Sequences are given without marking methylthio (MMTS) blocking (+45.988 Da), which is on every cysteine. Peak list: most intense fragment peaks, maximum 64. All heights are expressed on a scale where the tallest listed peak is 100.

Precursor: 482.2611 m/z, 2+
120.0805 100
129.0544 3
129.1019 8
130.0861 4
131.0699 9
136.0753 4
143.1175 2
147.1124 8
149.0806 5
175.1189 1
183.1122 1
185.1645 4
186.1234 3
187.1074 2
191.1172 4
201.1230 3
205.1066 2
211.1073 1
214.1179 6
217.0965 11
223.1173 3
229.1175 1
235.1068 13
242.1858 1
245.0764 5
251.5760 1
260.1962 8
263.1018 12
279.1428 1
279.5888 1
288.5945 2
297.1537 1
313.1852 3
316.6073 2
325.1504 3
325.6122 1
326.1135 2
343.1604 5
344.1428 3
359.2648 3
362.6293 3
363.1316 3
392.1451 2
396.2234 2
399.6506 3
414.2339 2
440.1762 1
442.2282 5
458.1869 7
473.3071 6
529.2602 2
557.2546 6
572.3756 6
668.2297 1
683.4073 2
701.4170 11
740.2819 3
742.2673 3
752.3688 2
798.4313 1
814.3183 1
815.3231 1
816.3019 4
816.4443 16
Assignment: FDEVNVIK (confidence 99%)
Modifications: none
Formula: C44H70N10O14
Theoretical neutral mass: 962.5073 Da
Mass error: +0.4 ppm
Backbone bonds with an ion: 7 of 7
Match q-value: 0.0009
Neutral mass: 962.508 Da
Order taken from the database: none
Peak identities: 120.0805 F immonium | 129.1019 y1-H2O | 130.0861 y1-NH3 | 147.1124 y1 | 186.1234 VN-CO internal | 201.1230 EV-CO internal | 211.1073 EV-H2O internal | 214.1179 VN internal | 229.1175 EV internal | 235.1068 a2 | 242.1858 y2-H2O | 245.0764 DE internal | 260.1962 y2 | 263.1018 b2 | 313.1852 VNV internal | 325.1504 EVN-H2O internal | 343.1604 EVN internal | 344.1428 DEV internal | 359.2648 y3 | 392.1451 b3 | 442.2282 EVNV internal | 458.1869 DEVN internal | 473.3071 y4 | 572.3756 y5 | 683.4073 y6-H2O | 701.4170 y6 | 798.4313 y7-H2O | 816.4443 y7

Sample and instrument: This sample is of Marchantia polymorpha origin. Enzyme used for proteolysis: trypsin. Spectra were acquired by HCD fragmentation; the instrument was Orbitrap Exploris 480.